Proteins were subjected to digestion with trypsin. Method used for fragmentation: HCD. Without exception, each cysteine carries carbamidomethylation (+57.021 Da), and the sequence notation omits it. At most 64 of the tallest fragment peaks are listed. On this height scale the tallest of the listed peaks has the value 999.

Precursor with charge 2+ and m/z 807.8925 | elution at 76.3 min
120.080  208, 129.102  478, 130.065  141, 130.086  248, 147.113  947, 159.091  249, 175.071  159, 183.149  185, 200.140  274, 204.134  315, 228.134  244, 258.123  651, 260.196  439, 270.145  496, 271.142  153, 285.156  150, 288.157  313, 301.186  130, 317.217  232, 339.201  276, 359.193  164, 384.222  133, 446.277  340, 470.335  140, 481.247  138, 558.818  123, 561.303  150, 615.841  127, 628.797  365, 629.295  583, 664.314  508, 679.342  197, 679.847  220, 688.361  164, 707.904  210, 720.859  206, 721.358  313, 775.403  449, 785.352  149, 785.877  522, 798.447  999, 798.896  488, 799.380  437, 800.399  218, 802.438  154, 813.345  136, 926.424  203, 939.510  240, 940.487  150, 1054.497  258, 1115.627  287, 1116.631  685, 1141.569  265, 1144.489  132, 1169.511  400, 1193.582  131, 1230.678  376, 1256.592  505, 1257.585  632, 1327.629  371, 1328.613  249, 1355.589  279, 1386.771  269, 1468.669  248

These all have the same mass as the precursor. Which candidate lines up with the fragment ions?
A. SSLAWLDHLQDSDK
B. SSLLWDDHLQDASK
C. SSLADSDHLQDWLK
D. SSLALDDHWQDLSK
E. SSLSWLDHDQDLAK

SSLADSDHLQDWLK (C). Matched fragment ions of the b and y series: 10 for A, 7 for B, 20 for C, 10 for D and 10 for E.

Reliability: very high, 99%
Peak annotations:
y1 147.11
y2 260.20
y3 446.28
y4 561.30
y6 802.44
y7 939.51
y9 1141.57
y10 1256.59
y10^2 628.80
y11 1327.63
y11^2 664.31
y12^2 720.86
b2 175.07
b3 288.16
b4 359.19
b8 813.35
b9 926.42
b11 1169.51
b12 1355.59
b13 1468.67
y1-H2O 129.10
y1-NH3 130.09
b3-H2O 270.15
p-H2O^2 798.90
p-NH3^2 799.38
Imm-W 159.09
y12^2 13C 721.36
y10 13C 1257.59